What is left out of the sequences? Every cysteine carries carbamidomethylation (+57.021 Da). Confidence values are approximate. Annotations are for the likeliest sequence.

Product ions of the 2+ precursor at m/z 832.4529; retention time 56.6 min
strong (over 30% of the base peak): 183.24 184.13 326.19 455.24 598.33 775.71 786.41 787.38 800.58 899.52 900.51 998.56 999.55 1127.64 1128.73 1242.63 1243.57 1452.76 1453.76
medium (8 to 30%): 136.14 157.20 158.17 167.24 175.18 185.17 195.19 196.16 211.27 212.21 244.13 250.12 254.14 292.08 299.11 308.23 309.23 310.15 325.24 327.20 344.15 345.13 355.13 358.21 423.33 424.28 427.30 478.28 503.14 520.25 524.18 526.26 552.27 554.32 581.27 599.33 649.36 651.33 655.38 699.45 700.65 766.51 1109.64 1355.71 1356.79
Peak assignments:
m/z 175.18: y1
m/z 184.13: a2
m/z 195.19: b2-NH3
m/z 292.08: b3-NH3
m/z 309.23: b3
m/z 345.13: y3
m/z 427.30: y4-NH3
m/z 520.25: b5-NH3
m/z 581.27: y6-NH3
m/z 598.33: y6
m/z 599.33: y6 iso1
m/z 649.36: b6-NH3
m/z 699.45: y7
m/z 700.65: y7 iso1
m/z 766.51: y15-H2O^2+
m/z 775.71: y15^2+
m/z 786.41: y8
m/z 787.38: y8 iso1
m/z 899.52: y9
m/z 900.51: y9 iso1
m/z 998.56: y10
m/z 999.55: y10 iso1
m/z 1109.64: y11-H2O
m/z 1127.64: y11
m/z 1128.73: y11 iso1
m/z 1242.63: y12
m/z 1243.57: y12 iso1
m/z 1355.71: y13
m/z 1356.79: y13 iso1
m/z 1452.76: y14
m/z 1453.76: y14 iso1
Leading candidate: NPPIDEVISTPGVVAR
Reliability: 99%
Modified residues: none
Error: -1.7 ppm
Matched intensity: 67%
Backbone bonds with an ion: 12 of 15
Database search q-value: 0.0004
From protein: Importin subunit alpha-5 (KPNA1, P52294)
Species: Homo sapiens
Termini: one end was not made by the enzyme

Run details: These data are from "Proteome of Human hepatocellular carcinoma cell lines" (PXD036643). Species: Homo sapiens. Sample conditions: run type: fraction series; strain: HCCLM3; material: cultured cells; health: hepatocellular carcinoma; medium: DMEM with 10% fetal bovine serum; extract: whole-cell lysate tryptic peptides, high-pH reversed-phase fractionated; fraction: 4. Digest: trypsin. The instrument was Q Exactive HF, and the fragmentation method was HCD. Fragment masses are of low resolution, good to about 0.5 m/z.